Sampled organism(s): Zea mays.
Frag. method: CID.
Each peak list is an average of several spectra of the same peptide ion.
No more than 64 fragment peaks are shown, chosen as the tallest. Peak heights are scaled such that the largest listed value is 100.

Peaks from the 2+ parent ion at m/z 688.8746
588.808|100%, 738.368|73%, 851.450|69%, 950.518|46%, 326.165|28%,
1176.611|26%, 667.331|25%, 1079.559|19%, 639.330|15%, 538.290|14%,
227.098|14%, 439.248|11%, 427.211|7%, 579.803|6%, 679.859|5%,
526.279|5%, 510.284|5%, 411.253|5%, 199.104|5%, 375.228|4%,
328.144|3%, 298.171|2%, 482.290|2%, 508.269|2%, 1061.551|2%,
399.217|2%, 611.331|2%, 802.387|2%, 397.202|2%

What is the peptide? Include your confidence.
VTPEVIAEYTVR (99%)

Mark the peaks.
375.228 y_3 +TVR; 538.290 y_4 +Y; 667.331 y_5 +E; 738.368 y_6 +A; 851.450 y_7 +I; 950.518 y_8 +V; 1079.559 y_9 +E; 1176.611 y_10 +P; 588.808 y_10++; 639.330 y_11++ +T; 298.171 b_3 +VTP; 427.211 b_4 +E; 526.279 b_5 +V; 1061.551 y_9-H2O; 579.803 y_10-H2O++; 508.269 b_5-H2O; 399.217 a_4; 679.859 p-H2O++; 199.104 internal-TP; 227.098 internal-PE; 326.165 internal-PEV; 328.144 internal-TPE; 439.248 internal-PEVI; 510.284 internal-PEVIA